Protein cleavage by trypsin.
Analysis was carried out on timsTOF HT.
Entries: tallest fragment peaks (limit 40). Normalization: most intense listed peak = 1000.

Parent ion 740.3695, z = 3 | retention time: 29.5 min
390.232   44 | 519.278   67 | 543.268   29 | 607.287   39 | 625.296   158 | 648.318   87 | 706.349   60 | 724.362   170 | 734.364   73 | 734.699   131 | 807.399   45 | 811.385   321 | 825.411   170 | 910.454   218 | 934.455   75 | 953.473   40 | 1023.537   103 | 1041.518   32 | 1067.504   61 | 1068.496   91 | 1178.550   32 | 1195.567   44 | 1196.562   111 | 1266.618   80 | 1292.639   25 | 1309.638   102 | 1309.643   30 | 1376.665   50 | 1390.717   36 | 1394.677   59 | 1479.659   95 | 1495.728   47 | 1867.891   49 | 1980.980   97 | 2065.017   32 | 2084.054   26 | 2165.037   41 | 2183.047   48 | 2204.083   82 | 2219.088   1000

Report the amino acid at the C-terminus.
K = lysine.

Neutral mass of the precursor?
2218.087 Da, i.e. (m/z − 1.00728) × 3.

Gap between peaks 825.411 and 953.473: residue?
Taking the difference yields 128.062, in agreement with glutamine (Q), residue mass 128.059.

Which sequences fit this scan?
HTLGTDVTQDQLVYEEKDK
ID confidence: very strong

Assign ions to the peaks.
{"parent": 2219.088, "y6": 811.385, "y7": 910.454, "b7": 724.362, "b8": 825.411, "b6": 625.296, "parent-18^3+i": 734.699, "b11": 1196.562, "y8": 1023.537, "b12": 1309.638, "y17": 1980.980, "b10": 1068.496, "y5": 648.318, "y10": 1266.618, "y16^2": 934.455, "parent-18^3": 734.364, "y4": 519.278, "b7-18": 706.349, "y11": 1394.677, "y11-18": 1376.665, "y16": 1867.891, "y12": 1495.728, "b8-18": 807.399, "y3": 390.232, "b9": 953.473, "b6-18": 607.287, "b11-18": 1178.550, "y18-17": 2065.017, "y18^2": 1041.518}